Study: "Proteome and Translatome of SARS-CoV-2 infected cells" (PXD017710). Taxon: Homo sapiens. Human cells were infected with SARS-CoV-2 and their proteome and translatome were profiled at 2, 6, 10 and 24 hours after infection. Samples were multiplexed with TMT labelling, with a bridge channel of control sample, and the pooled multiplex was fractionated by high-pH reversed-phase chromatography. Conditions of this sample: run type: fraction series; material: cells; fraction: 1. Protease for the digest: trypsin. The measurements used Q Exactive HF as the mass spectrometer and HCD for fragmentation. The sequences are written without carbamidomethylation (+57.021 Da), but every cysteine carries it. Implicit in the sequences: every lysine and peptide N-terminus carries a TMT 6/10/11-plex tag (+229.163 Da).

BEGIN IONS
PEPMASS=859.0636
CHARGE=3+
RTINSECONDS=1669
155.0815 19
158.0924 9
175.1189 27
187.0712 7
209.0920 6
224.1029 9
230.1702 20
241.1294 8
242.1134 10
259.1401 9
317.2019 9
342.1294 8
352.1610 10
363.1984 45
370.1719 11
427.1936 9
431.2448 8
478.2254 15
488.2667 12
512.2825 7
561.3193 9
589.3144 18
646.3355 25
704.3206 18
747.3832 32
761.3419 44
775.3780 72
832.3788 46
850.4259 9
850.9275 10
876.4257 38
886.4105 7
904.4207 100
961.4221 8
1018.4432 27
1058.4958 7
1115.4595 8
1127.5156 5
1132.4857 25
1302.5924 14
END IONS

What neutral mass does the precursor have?
Neutral mass = 3 × (m/z − 1.00728) = 2574.169 Da.

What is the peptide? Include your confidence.
SGGGTGEEPGSQGLNGEAGPEDSTR [very strong, 99%]

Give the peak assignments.
155.08 is int. PG | 158.09 is y1-NH3 | 175.12 is y1 | 187.07 is int. GE | 224.10 is int. PGS-H2O | 230.17 is whole tag | 242.11 is int. PGS | 259.14 is y2-NH3 | 317.20 is b1 | 342.13 is int. PED | 363.20 is y3 | 370.17 is int. PGSQ | 427.19 is int. PGSQG | 431.24 is b3 | 478.23 is y4 | 488.27 is b4 | 561.32 is a5 | 589.31 is b5 | 646.34 is b6 | 704.32 is y6 | 747.38 is a7 | 761.34 is y7 | 775.38 is b7 | 832.38 is y8 | 876.43 is a8 | 886.41 is b8-H2O | 904.42 is b8 | 961.42 is y9 | 1018.44 is y10 | 1058.50 is b10 | 1115.46 is y11-NH3 | 1127.52 is b11-H2O | 1132.49 is y11 | 1302.59 is y13

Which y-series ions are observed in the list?
y1, y3, y4, y6, y7, y8, y9, y10, y11 and y13.